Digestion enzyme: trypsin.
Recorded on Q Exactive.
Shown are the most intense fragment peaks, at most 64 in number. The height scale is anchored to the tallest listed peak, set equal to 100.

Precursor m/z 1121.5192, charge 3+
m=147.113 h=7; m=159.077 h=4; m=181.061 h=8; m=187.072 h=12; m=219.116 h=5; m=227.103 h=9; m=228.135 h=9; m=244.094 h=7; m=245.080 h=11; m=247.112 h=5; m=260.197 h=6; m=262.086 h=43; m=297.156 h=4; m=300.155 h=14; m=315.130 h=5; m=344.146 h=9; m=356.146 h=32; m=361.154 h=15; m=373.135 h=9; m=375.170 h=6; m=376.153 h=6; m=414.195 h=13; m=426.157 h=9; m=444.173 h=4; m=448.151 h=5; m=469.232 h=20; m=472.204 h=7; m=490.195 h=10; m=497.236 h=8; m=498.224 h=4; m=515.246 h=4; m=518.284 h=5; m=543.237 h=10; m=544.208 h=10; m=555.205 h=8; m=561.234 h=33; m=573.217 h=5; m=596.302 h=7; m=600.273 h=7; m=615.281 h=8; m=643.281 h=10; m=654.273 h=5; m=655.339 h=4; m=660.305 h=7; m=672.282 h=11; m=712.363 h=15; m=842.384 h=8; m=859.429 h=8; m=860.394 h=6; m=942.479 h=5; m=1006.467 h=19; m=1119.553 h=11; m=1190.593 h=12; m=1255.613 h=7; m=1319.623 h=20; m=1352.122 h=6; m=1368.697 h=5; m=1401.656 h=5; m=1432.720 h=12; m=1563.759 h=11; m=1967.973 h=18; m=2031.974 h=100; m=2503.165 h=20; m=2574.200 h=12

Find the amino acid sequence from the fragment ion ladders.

Taking the precursor at m/z 1121.5192 with its charge of 3+, we get a neutral mass of 3361.536 Da.

From a start of water plus a proton (19.018), the y ions read from the C-terminal end:
y1 147.113: +128.095 = K
y2 260.197: +113.084 = L/I
y4 518.284: +258.087 = a gap consistent with E + E
y5 655.339: +137.055 = H
y6 712.363: +57.024 = G
y7 859.429: +147.066 = F
y8 1006.467: +147.038 = M(+15.99)
y9 1119.553: +113.086 = L/I
y10 1190.593: +71.040 = A
y11 1319.623: +129.030 = E
y12 1432.720: +113.097 = L/I
y13 1563.759: +131.039 = M
y? 2031.974: +468.215 = a gap (residues unknown)
y? 2503.165: +471.191 = a gap (residues unknown)
y? 2574.200: +71.035 = A
From the end of the y ladder to the whole peptide (MH+): 788.34 = a gap (residues unknown)

For the b series, read from the N-terminus and start from a proton (1.007):
b? 187.072: +186.065 = a gap, perhaps W, or A + D, or E + G
b? 300.155: +113.083 = L/I
b? 414.195: +114.040 = N
b? 561.234: +147.039 = M(+15.99)
b? 660.305: +99.071 = V
b? 860.394: +200.089 = a gap, perhaps A + E

The complement of y 2574.200 lies 129.05 from b 660.305: E

Putting the steps together: (186.065 Da)LNM[Oxidation]VEA(471.191 Da)(468.215 Da)MLEALM[Oxidation]FGH(258.087 Da)LK. This is not a full sequence. Any L could be I.

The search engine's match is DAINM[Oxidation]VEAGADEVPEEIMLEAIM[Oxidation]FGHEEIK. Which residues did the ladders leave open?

The gap of 186.065 is DA, calculated 186.064.
The gap of 471.191 is GADEV, calculated 471.197.
The gap of 468.215 is PEEI, calculated 468.222.
The gap of 258.087 is EE, calculated 258.085.
Peptide mass: 3361.540 Da (calculated).

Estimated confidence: 0.99
Ion assignments: 2031.97 y17, 262.09 int. NM[Oxidation], 561.23 b5, 356.15 int. PEE, 1319.62 y11, 2503.17 y22, 469.23 int. PEEI, 1006.47 y8, 1967.97 y17-CH4SO, 712.36 y6, 361.15 int. NM[Oxidation]V, 300.16 b3, 414.20 b4, 1190.59 y10, 1432.72 y12, 2574.20 y23, 187.07 b2, 1563.76 y13, 1119.55 y9, 544.21 b5-NH3, 643.28 b6-NH3, 490.20 int. NM[Oxidation]VE, 373.14 int. GADE, 344.15 int. DEV, 228.14 int. IN, 227.10 int. PE, 842.38 b8-H2O, 859.43 y7, 497.24 b5-CH4SO, 660.31 b6, 600.27 int. PEEIM, 147.11 y1, 596.30 b6-CH4SO, 244.09 int. GAD, 375.17 int. INM[Oxidation], 1352.12 y24(2+), 860.39 b8, 260.20 y2, 376.15 int. M[Oxidation]VE, 315.13 int. AGAD, 518.28 y4, 1401.66 y25(2+), 219.12 int. M[Oxidation]V-CO, 247.11 int. M[Oxidation]V, 159.08 a2, 655.34 y5